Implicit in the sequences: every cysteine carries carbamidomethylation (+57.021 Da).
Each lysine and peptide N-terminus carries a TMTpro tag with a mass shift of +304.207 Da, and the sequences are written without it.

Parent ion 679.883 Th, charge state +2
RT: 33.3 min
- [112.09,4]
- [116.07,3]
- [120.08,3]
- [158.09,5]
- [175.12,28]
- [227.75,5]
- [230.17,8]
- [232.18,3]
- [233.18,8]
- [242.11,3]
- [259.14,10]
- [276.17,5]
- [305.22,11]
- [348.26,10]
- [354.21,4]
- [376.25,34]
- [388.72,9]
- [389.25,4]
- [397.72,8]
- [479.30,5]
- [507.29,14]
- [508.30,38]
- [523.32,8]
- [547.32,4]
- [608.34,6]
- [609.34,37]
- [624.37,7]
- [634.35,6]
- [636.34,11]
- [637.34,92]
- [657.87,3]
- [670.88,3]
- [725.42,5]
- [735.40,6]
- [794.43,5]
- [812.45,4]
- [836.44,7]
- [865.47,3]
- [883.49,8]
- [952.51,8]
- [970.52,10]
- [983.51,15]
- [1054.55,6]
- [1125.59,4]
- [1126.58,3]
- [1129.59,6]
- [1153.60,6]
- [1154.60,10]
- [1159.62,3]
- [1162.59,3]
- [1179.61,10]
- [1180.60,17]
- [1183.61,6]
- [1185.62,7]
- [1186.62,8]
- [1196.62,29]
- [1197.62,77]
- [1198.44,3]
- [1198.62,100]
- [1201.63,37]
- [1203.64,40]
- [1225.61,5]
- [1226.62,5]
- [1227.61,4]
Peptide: AFTTSASLTR
Assignment confidence: 99%
Molecular formula: C53[13C]7H100N14[15N]2O19; Theoretical neutral mass: 1357.7526 Da; Bond coverage: 9 of 9; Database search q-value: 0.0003; Order not shown by the fragments: none
Fragment matches:
- [112.09,4] imm(R-NH3)
- [116.07,3] ?
- [120.08,3] imm(F)
- [158.09,5] y(1)-NH3+
- [175.12,28] y(1)+
- [227.75,5] ?
- [230.17,8] ?
- [232.18,3] ?
- [233.18,8] ?
- [242.11,3] ?
- [259.14,10] y(2)-NH3+
- [276.17,5] y(2)+
- [305.22,11] tag ion
- [348.26,10] a(1)+
- [354.21,4] ?
- [376.25,34] b(1)+
- [388.72,9] ?
- [389.25,4] y(3)+
- [397.72,8] ?
- [479.30,5] ?
- [507.29,14] ?
- [508.30,38] ?
- [523.32,8] b(2)+
- [547.32,4] y(5)+
- [608.34,6] ?
- [609.34,37] ?
- [624.37,7] b(3)+
- [634.35,6] y(6)+
- [636.34,11] ?
- [637.34,92] ?
- [657.87,3] ?
- [670.88,3] p-H2O++
- [725.42,5] b(4)+
- [735.40,6] y(7)+
- [794.43,5] b(5)-H2O+
- [812.45,4] b(5)+
- [836.44,7] y(8)+
- [865.47,3] b(6)-H2O+
- [883.49,8] b(6)+
- [952.51,8] b(7)-H2O+
- [970.52,10] b(7)+
- [983.51,15] y(9)+
- [1054.55,6] ?
- [1125.59,4] ?
- [1126.58,3] ?
- [1129.59,6] ?
- [1153.60,6] ?
- [1154.60,10] ?
- [1159.62,3] ?
- [1162.59,3] ?
- [1179.61,10] ?
- [1180.60,17] ?
- [1183.61,6] ?
- [1185.62,7] ?
- [1186.62,8] ?
- [1196.62,29] ?
- [1197.62,77] ?
- [1198.44,3] ?
- [1198.62,100] ?
- [1201.63,37] ?
- [1203.64,40] ?
- [1225.61,5] ?
- [1226.62,5] ?
- [1227.61,4] ?

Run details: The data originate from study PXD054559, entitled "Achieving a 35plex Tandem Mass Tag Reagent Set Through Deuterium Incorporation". The sample material stems from Homo sapiens. Experimental condition: material: cells. enzyme=trypsin. Method used for fragmentation: HCD.